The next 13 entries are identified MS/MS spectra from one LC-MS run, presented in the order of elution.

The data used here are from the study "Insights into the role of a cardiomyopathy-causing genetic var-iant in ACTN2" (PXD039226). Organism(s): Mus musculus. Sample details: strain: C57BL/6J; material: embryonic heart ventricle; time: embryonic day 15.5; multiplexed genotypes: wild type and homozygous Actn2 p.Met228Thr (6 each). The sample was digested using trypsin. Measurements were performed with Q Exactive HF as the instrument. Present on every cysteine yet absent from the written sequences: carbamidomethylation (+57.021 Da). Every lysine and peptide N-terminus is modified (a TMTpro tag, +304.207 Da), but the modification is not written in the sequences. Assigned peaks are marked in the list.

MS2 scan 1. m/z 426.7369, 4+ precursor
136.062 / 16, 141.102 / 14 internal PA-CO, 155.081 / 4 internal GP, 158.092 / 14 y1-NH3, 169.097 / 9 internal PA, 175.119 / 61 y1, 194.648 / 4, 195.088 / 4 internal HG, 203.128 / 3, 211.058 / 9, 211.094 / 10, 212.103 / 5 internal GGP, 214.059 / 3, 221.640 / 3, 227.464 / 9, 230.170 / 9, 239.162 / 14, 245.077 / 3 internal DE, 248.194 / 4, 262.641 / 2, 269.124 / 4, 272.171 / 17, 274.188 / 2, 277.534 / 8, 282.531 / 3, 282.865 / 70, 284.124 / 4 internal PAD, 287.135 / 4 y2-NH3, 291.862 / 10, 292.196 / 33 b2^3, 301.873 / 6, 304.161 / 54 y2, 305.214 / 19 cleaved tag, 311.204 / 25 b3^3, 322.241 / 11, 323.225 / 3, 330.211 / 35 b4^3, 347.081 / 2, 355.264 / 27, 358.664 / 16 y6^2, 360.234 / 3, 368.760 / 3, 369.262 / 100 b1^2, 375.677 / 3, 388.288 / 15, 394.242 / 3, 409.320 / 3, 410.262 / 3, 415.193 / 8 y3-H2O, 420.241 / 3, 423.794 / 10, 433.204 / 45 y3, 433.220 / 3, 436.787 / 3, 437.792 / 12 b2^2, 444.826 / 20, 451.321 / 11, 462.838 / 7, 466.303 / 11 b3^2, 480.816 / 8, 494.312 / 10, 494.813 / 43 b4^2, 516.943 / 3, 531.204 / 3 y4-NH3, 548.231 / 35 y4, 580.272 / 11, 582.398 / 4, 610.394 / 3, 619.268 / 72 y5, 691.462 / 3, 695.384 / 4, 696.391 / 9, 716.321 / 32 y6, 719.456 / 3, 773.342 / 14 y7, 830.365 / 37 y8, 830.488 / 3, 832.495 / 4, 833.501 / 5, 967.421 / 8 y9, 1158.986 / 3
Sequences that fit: {"KHGGPADEER": 0.99}

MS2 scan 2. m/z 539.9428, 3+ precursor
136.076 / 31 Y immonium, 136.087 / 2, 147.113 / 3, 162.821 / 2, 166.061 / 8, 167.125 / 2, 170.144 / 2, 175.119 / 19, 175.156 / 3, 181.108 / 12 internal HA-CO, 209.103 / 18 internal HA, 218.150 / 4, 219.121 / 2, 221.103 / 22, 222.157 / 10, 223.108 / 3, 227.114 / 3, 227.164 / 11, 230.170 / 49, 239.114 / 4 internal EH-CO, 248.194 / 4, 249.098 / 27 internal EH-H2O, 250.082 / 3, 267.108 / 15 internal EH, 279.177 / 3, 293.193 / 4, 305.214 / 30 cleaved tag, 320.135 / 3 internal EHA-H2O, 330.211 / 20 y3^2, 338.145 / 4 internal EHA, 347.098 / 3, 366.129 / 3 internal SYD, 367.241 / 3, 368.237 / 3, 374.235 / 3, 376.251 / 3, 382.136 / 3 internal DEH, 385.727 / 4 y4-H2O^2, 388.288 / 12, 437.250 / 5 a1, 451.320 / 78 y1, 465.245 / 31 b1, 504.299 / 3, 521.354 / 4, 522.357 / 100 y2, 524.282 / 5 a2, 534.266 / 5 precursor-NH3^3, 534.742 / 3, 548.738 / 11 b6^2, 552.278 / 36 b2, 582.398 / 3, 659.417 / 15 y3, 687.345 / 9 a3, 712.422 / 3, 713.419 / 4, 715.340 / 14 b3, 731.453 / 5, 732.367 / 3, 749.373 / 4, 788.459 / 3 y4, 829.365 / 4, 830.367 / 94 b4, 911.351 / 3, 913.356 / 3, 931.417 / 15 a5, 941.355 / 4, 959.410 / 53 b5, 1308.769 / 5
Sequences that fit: {"CSYDEHAK": 0.99}

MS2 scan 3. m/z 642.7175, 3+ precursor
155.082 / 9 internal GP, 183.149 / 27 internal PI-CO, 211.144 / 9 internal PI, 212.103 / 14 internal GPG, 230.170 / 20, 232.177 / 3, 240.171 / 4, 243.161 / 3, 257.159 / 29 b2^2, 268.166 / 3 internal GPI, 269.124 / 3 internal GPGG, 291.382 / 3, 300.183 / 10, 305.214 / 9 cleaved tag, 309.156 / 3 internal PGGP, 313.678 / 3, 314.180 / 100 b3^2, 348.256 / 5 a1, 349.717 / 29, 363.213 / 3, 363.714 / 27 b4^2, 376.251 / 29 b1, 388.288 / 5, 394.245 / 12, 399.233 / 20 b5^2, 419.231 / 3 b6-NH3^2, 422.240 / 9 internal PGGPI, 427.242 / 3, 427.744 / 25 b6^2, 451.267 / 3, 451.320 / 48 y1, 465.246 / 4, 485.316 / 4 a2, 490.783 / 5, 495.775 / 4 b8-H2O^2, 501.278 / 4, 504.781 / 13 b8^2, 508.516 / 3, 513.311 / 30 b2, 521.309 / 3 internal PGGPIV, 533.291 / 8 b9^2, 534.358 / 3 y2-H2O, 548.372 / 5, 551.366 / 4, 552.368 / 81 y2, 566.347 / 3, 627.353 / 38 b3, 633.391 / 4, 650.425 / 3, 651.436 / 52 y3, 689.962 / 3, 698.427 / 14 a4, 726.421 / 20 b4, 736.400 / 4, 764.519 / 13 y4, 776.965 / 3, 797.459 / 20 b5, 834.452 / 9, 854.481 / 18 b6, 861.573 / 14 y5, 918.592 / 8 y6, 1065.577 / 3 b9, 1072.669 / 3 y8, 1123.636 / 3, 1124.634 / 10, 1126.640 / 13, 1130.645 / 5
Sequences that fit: {"AHNVAGPGGPIVTK": 0.99}

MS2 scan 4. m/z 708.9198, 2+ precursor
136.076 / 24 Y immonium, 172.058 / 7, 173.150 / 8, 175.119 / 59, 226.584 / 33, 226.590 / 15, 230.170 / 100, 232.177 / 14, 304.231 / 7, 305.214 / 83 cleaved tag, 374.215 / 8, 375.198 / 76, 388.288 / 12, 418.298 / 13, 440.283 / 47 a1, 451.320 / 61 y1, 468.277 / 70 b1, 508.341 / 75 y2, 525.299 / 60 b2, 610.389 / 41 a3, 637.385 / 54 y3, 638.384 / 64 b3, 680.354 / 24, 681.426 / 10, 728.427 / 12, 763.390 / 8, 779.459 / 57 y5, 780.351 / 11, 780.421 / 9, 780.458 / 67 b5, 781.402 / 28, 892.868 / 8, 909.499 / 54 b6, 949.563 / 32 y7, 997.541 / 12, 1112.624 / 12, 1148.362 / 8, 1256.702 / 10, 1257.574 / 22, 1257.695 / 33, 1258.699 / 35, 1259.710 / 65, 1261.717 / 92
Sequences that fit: {"YGLAAEGK": 0.99}

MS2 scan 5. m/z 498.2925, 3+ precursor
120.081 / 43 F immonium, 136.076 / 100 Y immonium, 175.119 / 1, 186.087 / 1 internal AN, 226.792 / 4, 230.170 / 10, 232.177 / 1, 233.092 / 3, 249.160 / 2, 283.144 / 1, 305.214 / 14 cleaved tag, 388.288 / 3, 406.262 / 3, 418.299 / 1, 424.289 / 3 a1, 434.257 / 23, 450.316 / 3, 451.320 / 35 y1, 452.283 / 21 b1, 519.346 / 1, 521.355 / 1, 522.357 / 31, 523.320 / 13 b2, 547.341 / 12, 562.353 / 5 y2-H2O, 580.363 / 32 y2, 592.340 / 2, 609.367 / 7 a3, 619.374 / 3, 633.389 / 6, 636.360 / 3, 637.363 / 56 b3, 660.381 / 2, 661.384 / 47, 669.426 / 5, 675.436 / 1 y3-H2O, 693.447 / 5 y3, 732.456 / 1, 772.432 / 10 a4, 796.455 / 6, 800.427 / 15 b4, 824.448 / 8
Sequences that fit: {"FANYIEK": 0.99}

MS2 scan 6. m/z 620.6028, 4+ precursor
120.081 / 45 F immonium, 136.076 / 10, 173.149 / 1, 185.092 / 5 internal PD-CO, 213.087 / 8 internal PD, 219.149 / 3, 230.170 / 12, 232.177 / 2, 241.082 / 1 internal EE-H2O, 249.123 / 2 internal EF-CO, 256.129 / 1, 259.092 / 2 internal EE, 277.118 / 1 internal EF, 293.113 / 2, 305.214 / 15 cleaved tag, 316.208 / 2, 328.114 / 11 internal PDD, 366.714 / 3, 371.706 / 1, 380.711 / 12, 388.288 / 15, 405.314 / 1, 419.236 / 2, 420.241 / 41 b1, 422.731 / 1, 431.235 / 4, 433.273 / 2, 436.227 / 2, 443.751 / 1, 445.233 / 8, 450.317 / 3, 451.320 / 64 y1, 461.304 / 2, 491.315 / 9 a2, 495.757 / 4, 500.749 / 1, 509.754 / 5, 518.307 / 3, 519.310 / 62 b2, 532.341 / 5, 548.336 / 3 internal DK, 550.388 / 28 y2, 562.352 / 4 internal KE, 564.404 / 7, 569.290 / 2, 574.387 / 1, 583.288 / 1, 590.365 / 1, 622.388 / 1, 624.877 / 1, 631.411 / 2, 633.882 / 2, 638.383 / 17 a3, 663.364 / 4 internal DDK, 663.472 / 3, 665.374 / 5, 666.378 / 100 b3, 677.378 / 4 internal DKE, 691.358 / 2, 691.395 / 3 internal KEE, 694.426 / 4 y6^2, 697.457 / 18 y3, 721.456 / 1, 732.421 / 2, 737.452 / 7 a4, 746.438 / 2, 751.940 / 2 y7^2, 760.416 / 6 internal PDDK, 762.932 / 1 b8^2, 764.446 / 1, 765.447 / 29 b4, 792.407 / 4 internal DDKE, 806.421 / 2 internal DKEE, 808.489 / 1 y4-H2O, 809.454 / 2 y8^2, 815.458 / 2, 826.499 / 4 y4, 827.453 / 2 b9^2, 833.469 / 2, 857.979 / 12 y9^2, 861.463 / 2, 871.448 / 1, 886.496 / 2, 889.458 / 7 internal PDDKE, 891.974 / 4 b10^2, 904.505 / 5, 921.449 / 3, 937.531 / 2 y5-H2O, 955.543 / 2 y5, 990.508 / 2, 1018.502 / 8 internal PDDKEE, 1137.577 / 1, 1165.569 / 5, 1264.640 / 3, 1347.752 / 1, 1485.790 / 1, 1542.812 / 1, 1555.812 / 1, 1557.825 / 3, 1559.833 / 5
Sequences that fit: {"DVFVPDDKEEFVK": 0.99}
Probably mixed in: QVVDSAYEVIK [z=3] - 532.341 [b2], 564.404 [y2], 631.411 [b3], 663.472 [y3], 746.438 [b4], 833.469 [b5], 904.505 [b6]

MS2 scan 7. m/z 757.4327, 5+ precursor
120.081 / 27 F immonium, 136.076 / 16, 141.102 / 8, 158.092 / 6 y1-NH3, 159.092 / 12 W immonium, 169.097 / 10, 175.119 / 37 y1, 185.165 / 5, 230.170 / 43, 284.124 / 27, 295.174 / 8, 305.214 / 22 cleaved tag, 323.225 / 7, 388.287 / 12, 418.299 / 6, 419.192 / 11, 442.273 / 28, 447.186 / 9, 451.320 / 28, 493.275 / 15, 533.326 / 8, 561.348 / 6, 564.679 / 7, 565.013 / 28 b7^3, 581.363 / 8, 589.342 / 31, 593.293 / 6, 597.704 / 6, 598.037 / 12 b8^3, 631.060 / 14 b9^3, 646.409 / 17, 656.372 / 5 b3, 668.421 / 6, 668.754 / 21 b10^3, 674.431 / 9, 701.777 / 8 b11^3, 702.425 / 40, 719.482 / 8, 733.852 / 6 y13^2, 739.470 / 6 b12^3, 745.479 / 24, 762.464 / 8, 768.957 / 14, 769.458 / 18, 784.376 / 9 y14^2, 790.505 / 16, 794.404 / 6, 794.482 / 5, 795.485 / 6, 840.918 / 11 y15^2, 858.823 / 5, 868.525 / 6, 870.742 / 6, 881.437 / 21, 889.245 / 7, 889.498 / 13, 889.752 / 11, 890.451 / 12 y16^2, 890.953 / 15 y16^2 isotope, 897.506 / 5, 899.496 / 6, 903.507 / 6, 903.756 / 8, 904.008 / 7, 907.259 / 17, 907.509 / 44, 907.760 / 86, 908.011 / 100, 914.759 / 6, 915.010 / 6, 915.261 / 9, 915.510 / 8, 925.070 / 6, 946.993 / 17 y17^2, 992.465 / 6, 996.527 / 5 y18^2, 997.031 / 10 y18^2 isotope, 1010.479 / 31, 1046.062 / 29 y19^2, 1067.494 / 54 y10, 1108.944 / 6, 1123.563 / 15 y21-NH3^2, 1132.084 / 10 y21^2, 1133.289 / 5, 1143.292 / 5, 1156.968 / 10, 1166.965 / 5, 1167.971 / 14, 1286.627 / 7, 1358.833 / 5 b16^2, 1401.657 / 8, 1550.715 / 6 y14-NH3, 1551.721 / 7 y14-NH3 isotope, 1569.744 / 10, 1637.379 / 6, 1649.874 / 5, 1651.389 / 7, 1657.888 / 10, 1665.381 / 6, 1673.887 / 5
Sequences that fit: {"GFFKKGDVVIVLTGWRPGSGFTNTMR": 0.90}

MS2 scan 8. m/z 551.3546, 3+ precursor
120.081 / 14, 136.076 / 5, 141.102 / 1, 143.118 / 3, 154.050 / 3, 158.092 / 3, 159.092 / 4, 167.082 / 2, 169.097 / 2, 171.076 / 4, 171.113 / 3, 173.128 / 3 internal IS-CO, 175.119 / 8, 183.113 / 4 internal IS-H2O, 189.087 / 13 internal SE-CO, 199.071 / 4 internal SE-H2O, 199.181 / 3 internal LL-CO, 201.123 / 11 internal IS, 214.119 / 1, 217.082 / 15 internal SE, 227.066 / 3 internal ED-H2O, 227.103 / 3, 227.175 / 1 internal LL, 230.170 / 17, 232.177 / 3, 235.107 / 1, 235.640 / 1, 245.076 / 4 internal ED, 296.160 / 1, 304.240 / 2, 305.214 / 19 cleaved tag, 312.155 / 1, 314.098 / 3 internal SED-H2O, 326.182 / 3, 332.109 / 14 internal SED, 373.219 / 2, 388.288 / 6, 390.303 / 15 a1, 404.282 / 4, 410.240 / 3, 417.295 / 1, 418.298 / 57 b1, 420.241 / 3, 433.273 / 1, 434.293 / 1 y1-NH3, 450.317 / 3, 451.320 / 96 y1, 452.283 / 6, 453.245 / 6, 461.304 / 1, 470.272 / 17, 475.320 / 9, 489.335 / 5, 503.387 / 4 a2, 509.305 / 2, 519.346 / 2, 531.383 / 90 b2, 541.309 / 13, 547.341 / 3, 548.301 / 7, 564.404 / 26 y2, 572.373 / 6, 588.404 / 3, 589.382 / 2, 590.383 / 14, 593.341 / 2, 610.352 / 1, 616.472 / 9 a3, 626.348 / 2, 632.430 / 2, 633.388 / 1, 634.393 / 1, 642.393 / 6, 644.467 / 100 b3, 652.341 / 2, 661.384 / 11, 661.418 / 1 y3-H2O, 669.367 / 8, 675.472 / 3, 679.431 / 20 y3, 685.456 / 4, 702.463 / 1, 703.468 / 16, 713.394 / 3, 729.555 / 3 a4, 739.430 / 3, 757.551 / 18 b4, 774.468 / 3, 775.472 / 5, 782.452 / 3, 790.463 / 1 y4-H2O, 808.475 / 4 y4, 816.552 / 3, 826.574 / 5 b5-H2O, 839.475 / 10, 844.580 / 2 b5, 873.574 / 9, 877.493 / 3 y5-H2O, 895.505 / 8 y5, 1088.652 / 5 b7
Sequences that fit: {"ILLISEDLK": 0.99}

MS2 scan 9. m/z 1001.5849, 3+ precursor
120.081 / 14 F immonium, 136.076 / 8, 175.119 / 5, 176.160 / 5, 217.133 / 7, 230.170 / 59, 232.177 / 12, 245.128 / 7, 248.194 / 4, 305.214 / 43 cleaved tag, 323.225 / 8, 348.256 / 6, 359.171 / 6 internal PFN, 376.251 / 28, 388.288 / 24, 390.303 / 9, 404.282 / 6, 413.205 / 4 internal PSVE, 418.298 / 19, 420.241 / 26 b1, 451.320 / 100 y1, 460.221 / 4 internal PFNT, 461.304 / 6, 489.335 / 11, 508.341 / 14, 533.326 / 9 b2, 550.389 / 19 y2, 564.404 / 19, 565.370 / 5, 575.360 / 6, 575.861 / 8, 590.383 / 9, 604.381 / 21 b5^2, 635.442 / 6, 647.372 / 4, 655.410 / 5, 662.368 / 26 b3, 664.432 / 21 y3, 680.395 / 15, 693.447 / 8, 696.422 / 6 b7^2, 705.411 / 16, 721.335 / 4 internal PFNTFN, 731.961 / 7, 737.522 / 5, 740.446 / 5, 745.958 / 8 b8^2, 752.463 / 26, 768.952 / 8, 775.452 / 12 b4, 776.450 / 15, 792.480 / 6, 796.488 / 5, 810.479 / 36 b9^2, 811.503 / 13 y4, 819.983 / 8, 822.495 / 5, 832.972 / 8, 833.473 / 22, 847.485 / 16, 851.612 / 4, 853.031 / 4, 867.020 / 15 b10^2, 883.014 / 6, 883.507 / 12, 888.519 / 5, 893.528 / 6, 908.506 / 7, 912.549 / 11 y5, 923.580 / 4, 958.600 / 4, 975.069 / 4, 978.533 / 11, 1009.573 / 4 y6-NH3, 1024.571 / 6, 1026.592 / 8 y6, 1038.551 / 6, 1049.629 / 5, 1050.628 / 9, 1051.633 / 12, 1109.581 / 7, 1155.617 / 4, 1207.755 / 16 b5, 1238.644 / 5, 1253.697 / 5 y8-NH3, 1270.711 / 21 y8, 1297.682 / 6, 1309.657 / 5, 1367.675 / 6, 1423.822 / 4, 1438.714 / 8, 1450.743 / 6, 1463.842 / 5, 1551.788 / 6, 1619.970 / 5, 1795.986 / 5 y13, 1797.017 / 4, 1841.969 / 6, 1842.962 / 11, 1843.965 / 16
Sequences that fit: {"DIEIKPSVELPFNTFNVK": 0.99}
Probably mixed in: AITDAAMMAEELK [z=2] - 489.335 [b2], 564.404 [y2], 590.383 [b3], 693.447 [y3], 705.411 [b4], 776.450 [b5], 822.495 [y4], 847.485 [b6], 893.528 [y5], 1024.571 [y6], 1297.682 [y9]

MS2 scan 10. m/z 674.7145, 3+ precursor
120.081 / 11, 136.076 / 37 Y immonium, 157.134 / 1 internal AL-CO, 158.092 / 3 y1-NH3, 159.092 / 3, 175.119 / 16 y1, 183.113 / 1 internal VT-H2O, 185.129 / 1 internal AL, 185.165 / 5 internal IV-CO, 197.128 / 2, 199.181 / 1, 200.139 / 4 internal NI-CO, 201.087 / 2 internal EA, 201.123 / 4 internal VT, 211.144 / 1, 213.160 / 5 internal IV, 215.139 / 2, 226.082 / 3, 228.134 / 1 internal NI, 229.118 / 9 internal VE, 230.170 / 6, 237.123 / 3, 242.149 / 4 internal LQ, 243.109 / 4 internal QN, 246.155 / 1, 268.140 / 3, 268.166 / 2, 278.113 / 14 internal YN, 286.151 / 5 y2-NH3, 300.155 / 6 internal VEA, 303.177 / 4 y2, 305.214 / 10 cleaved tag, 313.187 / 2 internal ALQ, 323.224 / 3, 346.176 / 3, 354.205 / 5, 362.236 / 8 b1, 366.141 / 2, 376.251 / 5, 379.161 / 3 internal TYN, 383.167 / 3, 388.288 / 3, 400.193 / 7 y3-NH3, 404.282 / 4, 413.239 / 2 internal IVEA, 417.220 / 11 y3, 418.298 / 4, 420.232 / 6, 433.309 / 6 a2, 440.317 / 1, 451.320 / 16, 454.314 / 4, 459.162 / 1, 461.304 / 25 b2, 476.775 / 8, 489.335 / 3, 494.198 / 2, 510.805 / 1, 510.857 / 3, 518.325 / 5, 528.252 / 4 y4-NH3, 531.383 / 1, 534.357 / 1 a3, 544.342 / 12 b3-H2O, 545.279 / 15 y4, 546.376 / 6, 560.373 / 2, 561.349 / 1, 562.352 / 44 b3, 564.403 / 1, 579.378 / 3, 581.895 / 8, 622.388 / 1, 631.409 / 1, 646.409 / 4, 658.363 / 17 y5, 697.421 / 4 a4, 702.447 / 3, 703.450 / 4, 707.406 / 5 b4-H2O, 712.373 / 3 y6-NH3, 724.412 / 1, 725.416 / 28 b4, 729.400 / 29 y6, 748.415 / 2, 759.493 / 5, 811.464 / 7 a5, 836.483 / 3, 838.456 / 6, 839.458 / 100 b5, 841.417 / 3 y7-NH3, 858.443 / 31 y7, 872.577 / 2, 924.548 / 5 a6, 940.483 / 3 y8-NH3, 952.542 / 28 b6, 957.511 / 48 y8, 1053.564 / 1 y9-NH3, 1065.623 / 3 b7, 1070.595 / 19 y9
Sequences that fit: {"GVTYNIIVEALQNQR": 0.99}

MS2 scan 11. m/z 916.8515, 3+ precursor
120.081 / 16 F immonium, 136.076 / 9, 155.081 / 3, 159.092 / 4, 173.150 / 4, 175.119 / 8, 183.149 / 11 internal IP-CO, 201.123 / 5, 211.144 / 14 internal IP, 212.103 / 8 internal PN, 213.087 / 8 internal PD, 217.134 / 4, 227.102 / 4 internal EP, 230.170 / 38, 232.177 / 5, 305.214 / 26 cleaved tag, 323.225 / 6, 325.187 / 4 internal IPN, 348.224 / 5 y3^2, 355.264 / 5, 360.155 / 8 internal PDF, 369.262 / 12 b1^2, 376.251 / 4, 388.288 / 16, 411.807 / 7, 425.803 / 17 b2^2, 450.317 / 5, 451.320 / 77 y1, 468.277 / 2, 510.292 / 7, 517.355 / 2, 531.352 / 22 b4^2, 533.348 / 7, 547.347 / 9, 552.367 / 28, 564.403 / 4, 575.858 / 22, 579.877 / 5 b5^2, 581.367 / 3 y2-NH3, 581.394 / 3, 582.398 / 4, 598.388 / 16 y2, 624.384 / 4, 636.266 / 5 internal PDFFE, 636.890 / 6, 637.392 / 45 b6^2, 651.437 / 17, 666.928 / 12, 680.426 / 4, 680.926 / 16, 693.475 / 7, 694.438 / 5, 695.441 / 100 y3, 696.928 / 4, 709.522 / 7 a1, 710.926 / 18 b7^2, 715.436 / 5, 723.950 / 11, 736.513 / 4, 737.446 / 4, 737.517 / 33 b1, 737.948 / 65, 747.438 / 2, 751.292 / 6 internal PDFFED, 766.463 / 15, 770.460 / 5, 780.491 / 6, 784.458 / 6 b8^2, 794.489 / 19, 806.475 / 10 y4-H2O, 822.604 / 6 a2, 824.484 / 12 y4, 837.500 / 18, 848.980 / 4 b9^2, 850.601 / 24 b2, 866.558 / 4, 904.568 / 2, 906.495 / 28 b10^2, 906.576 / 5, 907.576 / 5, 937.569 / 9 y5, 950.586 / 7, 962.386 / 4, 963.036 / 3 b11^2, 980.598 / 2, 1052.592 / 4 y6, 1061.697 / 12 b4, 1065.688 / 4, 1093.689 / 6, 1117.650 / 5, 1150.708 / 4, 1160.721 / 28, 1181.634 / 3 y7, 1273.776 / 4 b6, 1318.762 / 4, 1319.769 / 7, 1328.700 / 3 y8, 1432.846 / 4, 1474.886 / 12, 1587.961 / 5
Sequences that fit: {"KIPNPDFFEDLEPFK": 0.99}
Probably mixed in: KEGGLGPLNIPLLADVTK [z=3] - 552.367 [y2], 651.437 [y3], 766.463 [y4], 837.500 [y5], 866.558 [b2], 950.586 [y6], 980.598 [b4], 1093.689 [b5], 1150.708 [b6], 1160.721 [y8], 1474.886 [b9], 1587.961 [b10]

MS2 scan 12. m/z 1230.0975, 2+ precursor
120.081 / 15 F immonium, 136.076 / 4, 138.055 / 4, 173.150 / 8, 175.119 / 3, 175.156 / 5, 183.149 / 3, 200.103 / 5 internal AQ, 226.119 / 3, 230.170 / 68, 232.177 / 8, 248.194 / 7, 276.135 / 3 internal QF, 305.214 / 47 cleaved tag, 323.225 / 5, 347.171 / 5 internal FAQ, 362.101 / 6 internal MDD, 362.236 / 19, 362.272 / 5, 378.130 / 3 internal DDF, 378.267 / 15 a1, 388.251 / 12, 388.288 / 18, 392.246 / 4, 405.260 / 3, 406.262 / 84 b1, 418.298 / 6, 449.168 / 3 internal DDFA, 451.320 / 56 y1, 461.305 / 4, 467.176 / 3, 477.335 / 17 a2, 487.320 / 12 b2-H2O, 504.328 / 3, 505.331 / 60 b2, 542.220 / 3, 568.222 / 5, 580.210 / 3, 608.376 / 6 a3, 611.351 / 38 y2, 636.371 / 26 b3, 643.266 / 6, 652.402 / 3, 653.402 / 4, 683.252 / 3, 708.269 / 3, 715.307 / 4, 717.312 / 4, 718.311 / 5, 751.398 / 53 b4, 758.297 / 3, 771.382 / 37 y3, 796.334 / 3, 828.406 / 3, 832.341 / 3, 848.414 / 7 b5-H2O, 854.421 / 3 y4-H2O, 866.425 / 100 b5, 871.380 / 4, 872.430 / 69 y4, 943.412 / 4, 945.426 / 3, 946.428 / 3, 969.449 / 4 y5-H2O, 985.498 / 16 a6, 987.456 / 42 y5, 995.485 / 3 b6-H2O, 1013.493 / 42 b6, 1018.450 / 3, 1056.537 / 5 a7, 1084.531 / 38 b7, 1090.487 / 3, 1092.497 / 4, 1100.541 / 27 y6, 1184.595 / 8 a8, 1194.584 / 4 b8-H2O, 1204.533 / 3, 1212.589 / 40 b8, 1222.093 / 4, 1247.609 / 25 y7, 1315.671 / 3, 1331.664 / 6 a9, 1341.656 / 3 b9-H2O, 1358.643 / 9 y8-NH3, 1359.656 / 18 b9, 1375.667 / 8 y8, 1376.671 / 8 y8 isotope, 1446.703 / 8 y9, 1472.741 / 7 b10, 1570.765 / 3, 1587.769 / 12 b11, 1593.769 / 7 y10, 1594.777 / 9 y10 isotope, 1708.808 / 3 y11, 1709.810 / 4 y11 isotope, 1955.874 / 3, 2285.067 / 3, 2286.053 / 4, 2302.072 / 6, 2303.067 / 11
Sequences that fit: {"TVMDDFAQFLDTCCK": 0.99}

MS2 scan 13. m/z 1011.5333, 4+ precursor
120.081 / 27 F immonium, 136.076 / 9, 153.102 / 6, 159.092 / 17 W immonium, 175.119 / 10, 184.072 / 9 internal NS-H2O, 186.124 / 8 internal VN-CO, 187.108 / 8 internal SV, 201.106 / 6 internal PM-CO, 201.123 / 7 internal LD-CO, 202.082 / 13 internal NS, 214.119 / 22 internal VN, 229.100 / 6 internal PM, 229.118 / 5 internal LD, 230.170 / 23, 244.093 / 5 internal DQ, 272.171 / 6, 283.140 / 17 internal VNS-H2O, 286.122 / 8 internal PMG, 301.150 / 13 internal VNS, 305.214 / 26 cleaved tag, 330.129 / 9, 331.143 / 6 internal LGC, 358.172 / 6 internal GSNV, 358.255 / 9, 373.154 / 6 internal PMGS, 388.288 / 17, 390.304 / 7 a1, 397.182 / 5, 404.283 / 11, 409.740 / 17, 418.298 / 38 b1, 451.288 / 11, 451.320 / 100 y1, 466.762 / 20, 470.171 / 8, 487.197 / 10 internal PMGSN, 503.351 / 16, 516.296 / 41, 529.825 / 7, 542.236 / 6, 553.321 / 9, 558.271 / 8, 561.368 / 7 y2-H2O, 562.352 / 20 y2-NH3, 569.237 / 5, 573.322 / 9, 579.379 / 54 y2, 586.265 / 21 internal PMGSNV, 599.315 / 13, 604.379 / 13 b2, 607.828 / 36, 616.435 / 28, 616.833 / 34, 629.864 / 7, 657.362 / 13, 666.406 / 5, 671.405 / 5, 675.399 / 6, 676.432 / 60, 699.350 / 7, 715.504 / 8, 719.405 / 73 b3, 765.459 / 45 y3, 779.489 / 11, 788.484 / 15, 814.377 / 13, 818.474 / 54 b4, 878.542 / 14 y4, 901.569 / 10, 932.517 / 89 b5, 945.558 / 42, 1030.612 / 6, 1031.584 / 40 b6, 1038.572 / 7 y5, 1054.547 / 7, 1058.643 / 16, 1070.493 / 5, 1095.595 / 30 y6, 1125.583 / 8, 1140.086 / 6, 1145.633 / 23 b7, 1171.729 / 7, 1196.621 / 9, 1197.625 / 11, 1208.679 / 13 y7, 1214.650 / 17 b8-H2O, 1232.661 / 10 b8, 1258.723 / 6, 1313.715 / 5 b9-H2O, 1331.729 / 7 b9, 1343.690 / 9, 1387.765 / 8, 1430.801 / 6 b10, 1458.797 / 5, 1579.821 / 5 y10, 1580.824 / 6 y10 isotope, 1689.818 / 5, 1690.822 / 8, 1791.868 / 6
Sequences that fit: {"IWDVNVNSVVSTFPMGSNVLDQQLGCLWQK": 0.99}